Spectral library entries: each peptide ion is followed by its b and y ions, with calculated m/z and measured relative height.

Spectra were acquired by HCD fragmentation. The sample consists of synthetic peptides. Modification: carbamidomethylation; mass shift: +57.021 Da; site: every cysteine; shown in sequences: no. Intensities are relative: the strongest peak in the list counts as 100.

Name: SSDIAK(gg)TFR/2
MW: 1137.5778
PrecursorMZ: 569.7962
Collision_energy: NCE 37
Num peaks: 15
175.071 14 b2
175.119 16 y1
290.098 49 b3
322.187 13 y2
333.190 1 y4(2+)
368.709 4 y5(2+)
403.182 3 b4
423.235 31 y3
425.251 2 y6(2+)
474.219 1 b5
665.373 39 y4
736.410 100 y5
849.494 24 y6
964.521 22 y7
1051.553 2 y8

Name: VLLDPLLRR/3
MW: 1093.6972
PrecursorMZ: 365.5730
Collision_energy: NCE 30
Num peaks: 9
175.119 7 y1
213.160 3 b2
327.724 100 y5(2+)
385.238 5 y6(2+)
441.780 17 y7(2+)
444.304 2 y3
498.322 16 y8(2+)
557.388 1 y4
654.441 3 y5

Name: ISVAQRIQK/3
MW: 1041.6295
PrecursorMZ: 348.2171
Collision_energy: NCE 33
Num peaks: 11
147.113 6 y1
201.123 5 b2
275.171 3 y2
372.230 10 y6(2+)
388.255 2 y3
421.764 3 y7(2+)
465.280 4 y8(2+)
544.357 6 y4
655.389 10 b6
672.415 20 y5
743.452 100 y6

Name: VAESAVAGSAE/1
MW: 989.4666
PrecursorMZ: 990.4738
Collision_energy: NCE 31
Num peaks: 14
148.060 3 y1
171.113 16 b2
219.098 8 y2
300.155 18 b3
306.130 5 y3
363.151 5 y4
387.187 15 b4
434.188 13 y5
458.225 100 b5
533.257 14 y6
557.293 33 b6
604.294 4 y7
628.330 15 b7
685.352 5 b8

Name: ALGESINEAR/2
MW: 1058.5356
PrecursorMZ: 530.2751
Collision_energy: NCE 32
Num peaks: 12
175.119 4 y1
185.128 20 b2
242.150 8 b3
246.156 9 y2
371.193 1 b4
375.199 3 y3
489.242 16 y4
602.326 10 y5
689.358 40 y6
818.400 10 y7
875.422 100 y8
988.506 1 y9

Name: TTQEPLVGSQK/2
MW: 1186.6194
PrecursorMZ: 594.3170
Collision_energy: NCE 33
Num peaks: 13
147.113 5 y1
203.103 13 b2
275.171 3 y2
331.161 5 b3
362.203 7 y3
364.719 12 y7(2+)
419.225 37 y4
460.204 6 b4
518.293 23 y5
631.377 7 y6
728.430 100 y7
857.473 21 y8
985.531 12 y9

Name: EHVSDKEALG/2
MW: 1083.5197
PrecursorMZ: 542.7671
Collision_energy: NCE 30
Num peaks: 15
189.123 21 y2
267.109 100 b2
366.177 42 b3
413.190 5 b7(2+)
448.709 21 b8(2+)
453.209 6 b4
478.246 38 y9(2+)
505.251 28 b9(2+)
517.298 6 y5
632.325 8 y6
696.331 5 b6
719.357 51 y7
818.425 48 y8
825.374 8 b7
896.411 17 b8